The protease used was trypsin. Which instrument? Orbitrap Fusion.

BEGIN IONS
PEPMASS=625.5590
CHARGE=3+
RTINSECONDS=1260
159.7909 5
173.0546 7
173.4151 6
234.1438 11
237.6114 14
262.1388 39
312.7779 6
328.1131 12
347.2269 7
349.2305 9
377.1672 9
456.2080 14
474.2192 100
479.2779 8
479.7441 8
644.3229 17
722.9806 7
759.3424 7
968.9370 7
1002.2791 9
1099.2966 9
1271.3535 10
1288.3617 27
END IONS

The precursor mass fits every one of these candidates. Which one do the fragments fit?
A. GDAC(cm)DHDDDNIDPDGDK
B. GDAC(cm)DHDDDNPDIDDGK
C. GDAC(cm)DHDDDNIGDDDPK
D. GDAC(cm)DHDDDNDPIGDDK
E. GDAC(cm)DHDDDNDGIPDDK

Answer: E

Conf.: 99%
Peak identities: 173.0546 [b2], 237.6114 [y4²⁺], 262.1388 [y2], 328.1131 [int PDD], 377.1672 [y3], 456.2080 [y4-H2O], 474.2192 [y4], 644.3229 [y6], 759.3424 [y7], 1002.2791 [b9], 1099.2966 [b10-NH3], 1271.3535 [b12-NH3], 1288.3617 [b12]